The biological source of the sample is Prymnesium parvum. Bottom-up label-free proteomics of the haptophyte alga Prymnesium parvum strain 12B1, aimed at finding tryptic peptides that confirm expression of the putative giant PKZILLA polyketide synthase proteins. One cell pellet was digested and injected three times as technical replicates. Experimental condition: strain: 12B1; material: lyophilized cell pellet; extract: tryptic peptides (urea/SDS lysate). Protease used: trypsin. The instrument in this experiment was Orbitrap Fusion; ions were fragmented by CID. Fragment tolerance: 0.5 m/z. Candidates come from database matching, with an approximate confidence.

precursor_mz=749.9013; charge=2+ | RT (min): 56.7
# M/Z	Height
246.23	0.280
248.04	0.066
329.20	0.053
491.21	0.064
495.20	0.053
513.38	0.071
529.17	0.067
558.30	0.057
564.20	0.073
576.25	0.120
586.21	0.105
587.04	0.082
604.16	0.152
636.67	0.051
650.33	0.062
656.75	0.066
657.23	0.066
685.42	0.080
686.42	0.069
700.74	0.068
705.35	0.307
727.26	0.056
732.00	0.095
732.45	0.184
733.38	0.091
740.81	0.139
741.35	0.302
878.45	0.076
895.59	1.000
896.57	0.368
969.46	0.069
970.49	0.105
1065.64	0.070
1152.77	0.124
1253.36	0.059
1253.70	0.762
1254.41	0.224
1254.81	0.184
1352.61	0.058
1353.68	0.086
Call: SC(+57.02)VSGIPIRPADVK
Chance of being right: 0.99
Calculated mass: 1497.7973 Da | Precursor error: -6.2 ppm | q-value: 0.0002 | Protein match: Uncharacterized protein (AB1Y20_018509, A0AB34JRM8) | Organism: Prymnesium parvum
Fragment annotation: 246.23 -> y2 | 248.04 -> b2 | 329.20 -> b3-H2O | 491.21 -> b5 | 576.25 -> a6 | 586.21 -> b6-H2O | 604.16 -> b6 | 685.42 -> y6 | 741.35 -> prec-H2O++ | 878.45 -> y8-NH3 | 895.59 -> y8 | 896.57 -> y8 13C | 970.49 -> b9 | 1065.64 -> y10 | 1152.77 -> y11 | 1253.70 -> b12 | 1352.61 -> b13